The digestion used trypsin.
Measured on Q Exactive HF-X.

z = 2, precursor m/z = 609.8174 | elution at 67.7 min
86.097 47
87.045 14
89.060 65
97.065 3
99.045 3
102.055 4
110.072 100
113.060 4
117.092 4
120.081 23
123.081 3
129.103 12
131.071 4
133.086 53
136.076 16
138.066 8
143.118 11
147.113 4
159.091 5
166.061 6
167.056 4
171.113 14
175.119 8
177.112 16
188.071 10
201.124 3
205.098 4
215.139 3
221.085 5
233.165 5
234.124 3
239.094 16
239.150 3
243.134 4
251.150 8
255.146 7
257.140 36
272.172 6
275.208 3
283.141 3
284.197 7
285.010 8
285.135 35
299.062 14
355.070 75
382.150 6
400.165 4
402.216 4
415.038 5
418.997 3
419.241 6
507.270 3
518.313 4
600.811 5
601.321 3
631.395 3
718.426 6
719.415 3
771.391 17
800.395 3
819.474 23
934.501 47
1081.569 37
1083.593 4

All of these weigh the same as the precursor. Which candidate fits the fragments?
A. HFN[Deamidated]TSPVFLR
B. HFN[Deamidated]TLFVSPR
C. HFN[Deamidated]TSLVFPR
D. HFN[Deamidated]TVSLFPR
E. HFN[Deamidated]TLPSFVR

Option C. Matched fragment ions of the b and y series: 8 for A, 8 for B, 12 for C, 10 for D and 7 for E.

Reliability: secure, 99%
Assigned peaks: Imm-H = 110.072, y8 = 934.501, Imm-L/I = 86.097, y9 = 1081.569, a2 = 257.140, b2 = 285.135, Imm-F = 120.081, y7 = 819.474, y1 = 175.119, y2-NH3 = 255.146, y3 = 419.241, b3-H2O = 382.150, y6 = 718.426, y2 = 272.172, precursor-H2O 2+ = 600.811, y3-NH3 = 402.216, b3 = 400.165, y4 = 518.313, b7 = 800.395, internal SL = 201.124, y5 = 631.395